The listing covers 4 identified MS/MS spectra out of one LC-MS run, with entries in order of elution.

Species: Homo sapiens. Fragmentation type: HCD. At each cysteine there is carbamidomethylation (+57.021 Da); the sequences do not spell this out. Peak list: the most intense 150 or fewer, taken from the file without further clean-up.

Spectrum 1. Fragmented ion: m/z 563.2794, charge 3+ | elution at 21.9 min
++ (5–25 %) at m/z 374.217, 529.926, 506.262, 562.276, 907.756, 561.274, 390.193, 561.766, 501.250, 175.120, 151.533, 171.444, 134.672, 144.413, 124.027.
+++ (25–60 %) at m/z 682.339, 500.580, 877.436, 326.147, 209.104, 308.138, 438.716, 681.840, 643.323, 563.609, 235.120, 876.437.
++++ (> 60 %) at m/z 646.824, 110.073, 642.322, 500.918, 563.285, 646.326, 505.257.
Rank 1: TSHAGLSSAPHHMAQR
P(correct): 0.99
Elemental formula: C69H110N26O22S
Precursor mass error: +9.2 ppm
Taxon: Homo sapiens
Fragment annotation: 175.120 y_1 +R, 374.217 y_3 +AQ, 505.257 y_4 +M, 642.322 y_5 +H, 390.193 y_6^2+ +H, 876.437 y_7 +P, 438.716 y_7^2+, 561.274 y_10^2+ +SSA, 646.326 y_12^2+ +GL, 681.840 y_13^2+ +A, 326.147 b_3 +TSH, 308.138 b_3-H2O, 209.104 internal HA, 235.120 internal PH, 110.073 H immonium, 506.262 y_4 M+1, 643.323 y_5 M+1, 646.824 y_12^2+ M+1

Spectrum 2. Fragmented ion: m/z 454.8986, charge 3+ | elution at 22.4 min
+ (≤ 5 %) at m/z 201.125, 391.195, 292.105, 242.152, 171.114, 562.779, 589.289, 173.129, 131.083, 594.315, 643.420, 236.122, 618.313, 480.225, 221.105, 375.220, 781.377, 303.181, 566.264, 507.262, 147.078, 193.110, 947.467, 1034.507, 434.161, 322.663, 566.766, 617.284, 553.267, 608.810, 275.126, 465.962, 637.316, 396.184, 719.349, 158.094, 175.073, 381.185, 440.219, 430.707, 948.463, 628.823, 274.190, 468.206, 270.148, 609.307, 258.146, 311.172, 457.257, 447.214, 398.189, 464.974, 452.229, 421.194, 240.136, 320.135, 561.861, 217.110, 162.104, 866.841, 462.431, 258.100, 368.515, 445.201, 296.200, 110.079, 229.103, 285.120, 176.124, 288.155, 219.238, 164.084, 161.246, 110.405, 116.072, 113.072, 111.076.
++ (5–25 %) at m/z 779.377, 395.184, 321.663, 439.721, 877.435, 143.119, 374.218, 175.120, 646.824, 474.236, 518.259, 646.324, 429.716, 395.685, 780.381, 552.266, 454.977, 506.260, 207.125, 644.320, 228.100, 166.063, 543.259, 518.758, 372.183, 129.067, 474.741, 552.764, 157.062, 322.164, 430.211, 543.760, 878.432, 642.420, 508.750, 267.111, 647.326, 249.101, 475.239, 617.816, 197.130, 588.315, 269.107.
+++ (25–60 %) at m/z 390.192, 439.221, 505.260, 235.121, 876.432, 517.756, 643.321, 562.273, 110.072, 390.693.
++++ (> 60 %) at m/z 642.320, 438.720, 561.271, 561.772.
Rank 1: AGLSSAPHHMAQR
P(correct): 0.99
Elemental formula: C56H91N21O17S
Precursor mass error: +8.6 ppm
Taxon: Homo sapiens
Fragment annotation: 175.120 y_1 +R, 303.181 y_2 +Q, 374.218 y_3 +A, 505.260 y_4 +M, 642.320 y_5 +H, 321.663 y_5^2+, 779.377 y_6 +H, 390.192 y_6^2+, 876.432 y_7 +P, 438.720 y_7^2+, 947.467 y_8 +A, 474.236 y_8^2+, 1034.507 y_9 +S, 517.756 y_9^2+, 561.271 y_10^2+ +S, 617.816 y_11^2+ +L, 646.324 y_12^2+ +G, 129.067 b_2 +AG, 242.152 b_3 +L, 429.716 b_9^2+, 158.094 y_1-NH3, 430.211 y_7-NH3^2+, 508.750 y_9-H2O^2+, 552.266 y_10-H2O^2+, 608.810 y_11-H2O^2+, 637.316 y_12-H2O^2+, 311.172 b_4-H2O, 143.119 internal GL-CO, 147.078 internal SS-CO, 157.062 internal SS-H2O, 171.114 internal GL, 173.129 internal LS-CO, 175.073 internal SS, 201.125 internal LS, 207.125 internal PH-CO, 235.121 internal PH, 240.136 internal GLS-H2O, 258.146 internal GLS, 269.107 internal HM, 275.126 internal HH, 372.183 internal PHH, 468.206 internal HMAQ, 110.072 H immonium, 111.076 H immonium M+1, 176.124 y_1 M+1, 236.122 internal PH M+1, 322.164 y_5^2+ M+1, 322.663 y_5^2+ M+2, 375.220 y_3 M+1, 390.693 y_6^2+ M+1, 391.195 y_6^2+ M+2, 439.221 y_7^2+ M+1, 439.721 y_7^2+ M+2, 440.219 y_7^2+ M+3, 474.741 y_8^2+ M+1, 475.239 y_8^2+ M+2, 506.260 y_4 M+1, 507.262 y_4 M+2, 518.259 y_9^2+ M+1, 518.758 y_9^2+ M+2, 552.764 y_10-H2O^2+ M+1, 553.267 y_10-H2O^2+ M+2, 561.772 y_10^2+ M+1, 562.273 y_10^2+ M+2, 562.779 y_10^2+ M+3, 609.307 y_11-H2O^2+ M+1, 618.313 y_11^2+ M+1, 643.321 y_5 M+1, 644.320 y_5 M+2, 646.824 y_12^2+ M+1, 647.326 y_12^2+ M+2, 780.381 y_6 M+1, 877.435 y_7 M+1, 878.432 y_7 M+2, 948.463 y_8 M+1

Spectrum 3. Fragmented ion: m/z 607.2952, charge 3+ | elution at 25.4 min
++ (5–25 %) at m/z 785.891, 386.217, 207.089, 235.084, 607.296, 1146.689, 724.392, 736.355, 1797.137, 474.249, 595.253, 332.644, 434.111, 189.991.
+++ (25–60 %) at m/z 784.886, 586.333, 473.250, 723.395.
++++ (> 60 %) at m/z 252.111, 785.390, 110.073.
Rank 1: HNPSSGQNFQHLSPNR
P(correct): 0.90
Elemental formula: C76H114N28O25
Precursor mass error: +7.0 ppm
Taxon: Homo sapiens
Fragment annotation: 386.217 y_3 +PNR, 473.250 y_4 +S, 586.333 y_5 +L, 723.395 y_6 +H, 736.355 y_13^2+, 784.886 y_14^2+ +P, 252.111 b_2 +HN, 235.084 b_2-NH3, 607.296 prec^3+, 110.073 H immonium, 474.249 y_4 M+1, 724.392 y_6 M+1, 785.390 y_14^2+ M+1, 785.891 y_14^2+ M+2

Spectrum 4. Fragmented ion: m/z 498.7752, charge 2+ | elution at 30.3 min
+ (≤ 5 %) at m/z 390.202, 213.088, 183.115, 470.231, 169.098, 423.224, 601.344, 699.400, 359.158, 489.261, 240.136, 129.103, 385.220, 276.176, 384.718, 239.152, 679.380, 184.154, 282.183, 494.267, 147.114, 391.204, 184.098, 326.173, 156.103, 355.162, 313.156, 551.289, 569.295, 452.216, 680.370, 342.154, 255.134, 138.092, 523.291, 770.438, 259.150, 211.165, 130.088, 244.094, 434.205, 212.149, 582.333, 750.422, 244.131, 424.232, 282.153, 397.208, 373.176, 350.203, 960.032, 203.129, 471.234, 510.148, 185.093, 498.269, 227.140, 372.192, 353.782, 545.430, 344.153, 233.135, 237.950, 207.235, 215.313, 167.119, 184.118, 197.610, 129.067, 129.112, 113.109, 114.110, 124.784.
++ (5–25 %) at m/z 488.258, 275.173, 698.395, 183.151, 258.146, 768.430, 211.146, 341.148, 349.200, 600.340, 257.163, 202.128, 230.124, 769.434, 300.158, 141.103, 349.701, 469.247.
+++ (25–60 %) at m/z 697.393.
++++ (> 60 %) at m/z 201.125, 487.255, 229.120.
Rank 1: N[Deamidated]LAPLPDQK
P(correct): 0.99
Elemental formula: C44H73N11O15
Precursor mass error: +7.1 ppm
Taxon: Homo sapiens
Fragment annotation: 147.114 y_1 +K, 275.173 y_2 +Q, 390.202 y_3 +D, 487.255 y_4 +P, 244.131 y_4^2+, 600.340 y_5 +L, 697.393 y_6 +P, 349.200 y_6^2+, 768.430 y_7 +A, 384.718 y_7^2+, 229.120 b_2 +N[Deamidated]L, 300.158 b_3 +A, 397.208 b_4 +P, 129.103 y_1-H2O, 130.088 y_1-NH3, 257.163 y_2-H2O, 258.146 y_2-NH3, 372.192 y_3-H2O, 373.176 y_3-NH3, 469.247 y_4-H2O, 470.231 y_4-NH3, 582.333 y_5-H2O, 679.380 y_6-H2O, 680.370 y_6-NH3, 750.422 y_7-H2O, 201.125 a_2, 141.103 internal AP-CO, 169.098 internal AP, 183.151 internal PL-CO, 185.093 internal PD-CO, 211.146 internal PL, 213.088 internal PD, 244.094 internal DQ, 282.183 internal LAP, 326.173 internal LPD, 341.148 internal PDQ, 423.224 internal PLPD, 551.289 internal PLPDQ, 184.154 internal PL-CO M+1, 202.128 a_2 M+1, 212.149 internal PL M+1, 230.124 b_2 M+1, 259.150 y_2-NH3 M+1, 276.176 y_2 M+1, 342.154 internal PDQ M+1, 349.701 y_6^2+ M+1, 350.203 y_6^2+ M+2, 391.204 y_3 M+1, 471.234 y_4-NH3 M+1, 488.258 y_4 M+1, 489.261 y_4 M+2, 601.344 y_5 M+1, 698.395 y_6 M+1, 699.400 y_6 M+2, 769.434 y_7 M+1, 770.438 y_7 M+2